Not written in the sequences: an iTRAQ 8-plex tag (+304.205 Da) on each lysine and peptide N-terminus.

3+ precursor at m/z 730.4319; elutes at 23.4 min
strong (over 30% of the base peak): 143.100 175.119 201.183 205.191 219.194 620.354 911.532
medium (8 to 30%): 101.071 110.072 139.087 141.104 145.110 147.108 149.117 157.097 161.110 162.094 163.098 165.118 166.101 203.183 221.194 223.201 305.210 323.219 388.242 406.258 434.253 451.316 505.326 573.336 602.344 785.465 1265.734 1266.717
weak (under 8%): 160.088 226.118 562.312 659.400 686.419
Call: TVDPEKPQLGLIDR - 0.99
Calculated mass: 2188.2677 Da; Precursor error: +2.8 ppm; Intensity explained: 36%; Cleavages seen: 7 of 13; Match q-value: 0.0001; Order not fixed by the main ion series: P4-K6, P7-Q8, G10-D13
Ion assignments: 101.071: imm Q | 175.119: y1 | 305.210: intact tag | 406.258: b1 | 505.326: b2 | 573.336: y5 | 602.344: b3-H2O | 620.354: b3 | 659.400: internal PEK | 686.419: y6 | 785.465: y11²⁺ | 911.532: y8

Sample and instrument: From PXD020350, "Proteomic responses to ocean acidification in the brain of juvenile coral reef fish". Sample: Acanthochromis polyacanthus. The proteins underwent trypsin digestion. MS instrument: Q Exactive HF.